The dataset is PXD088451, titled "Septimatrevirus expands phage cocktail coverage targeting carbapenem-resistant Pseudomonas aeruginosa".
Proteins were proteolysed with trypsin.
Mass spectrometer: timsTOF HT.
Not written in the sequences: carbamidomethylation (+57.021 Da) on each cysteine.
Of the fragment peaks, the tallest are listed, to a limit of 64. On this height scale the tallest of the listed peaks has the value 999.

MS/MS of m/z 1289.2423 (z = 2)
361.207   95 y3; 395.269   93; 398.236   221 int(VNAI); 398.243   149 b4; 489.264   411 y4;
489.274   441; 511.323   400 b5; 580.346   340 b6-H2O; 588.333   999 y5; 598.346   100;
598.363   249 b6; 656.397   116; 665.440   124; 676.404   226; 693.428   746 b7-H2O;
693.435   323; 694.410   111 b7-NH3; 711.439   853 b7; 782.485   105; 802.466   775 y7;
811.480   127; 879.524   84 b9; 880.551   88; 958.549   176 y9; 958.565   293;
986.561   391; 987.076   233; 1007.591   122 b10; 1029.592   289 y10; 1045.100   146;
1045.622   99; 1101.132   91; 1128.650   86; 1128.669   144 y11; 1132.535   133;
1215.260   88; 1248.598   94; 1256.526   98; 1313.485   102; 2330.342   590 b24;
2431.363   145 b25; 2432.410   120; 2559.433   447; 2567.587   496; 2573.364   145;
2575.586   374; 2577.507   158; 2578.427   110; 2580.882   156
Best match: IVNAISLPAQSAGNLVAGVTIVQLTQ (prob. 99%)
Modified residues: none
Monoisotopic mass: 2576.4538 Da
Mass error: +6.3 ppm
Explained intensity: 55%
Source protein: Virion protein (A0A6M4B7P5)
Location: 186-211
Measured neutral mass: 2576.470 Da